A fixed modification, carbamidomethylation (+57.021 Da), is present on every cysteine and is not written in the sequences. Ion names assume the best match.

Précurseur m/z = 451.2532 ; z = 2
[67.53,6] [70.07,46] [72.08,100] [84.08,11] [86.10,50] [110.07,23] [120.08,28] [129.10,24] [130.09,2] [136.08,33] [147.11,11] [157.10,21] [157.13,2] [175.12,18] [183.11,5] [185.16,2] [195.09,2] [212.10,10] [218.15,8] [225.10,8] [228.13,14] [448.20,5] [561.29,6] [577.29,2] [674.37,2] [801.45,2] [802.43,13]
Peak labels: y1 147.11 | y2 218.15 | y4 448.20 | y5 561.29 | y6 674.37 | y8 802.43 | b2 157.10 | b3 228.13 | y1-NH3 130.09 | a2 129.10 | imm V 72.08 | imm K-NH3 84.08 | imm L/I 86.10
Best candidate: VGALIN[Deamidated]DAK [highly likely]
Modifications: deamidation on N6; Chemical formula: C39H68N10O14; Theoretical neutral mass: 900.4916 Da; Mass error: +0.2 ppm; Backbone bonds with an ion: 7 of 8; Protein match: Phenylalanine--tRNA ligase alpha subunit (pheS, Q88K23); Location: 56-64; Species: Pseudomonas putida; Observed mass: 900.492 Da; Residues whose order the peaks leave open: N6-D7

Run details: The sample is from Pseudomonas putida KT2440. The sample: strain: PaW85 (KT2440 isogenic); material: whole cells; genotype: wild type; medium: M9 glucose + casamino acids; time: mid-log phase. Proteolysis was carried out with trypsin. Measurements were performed with LTQ Orbitrap XL as the instrument.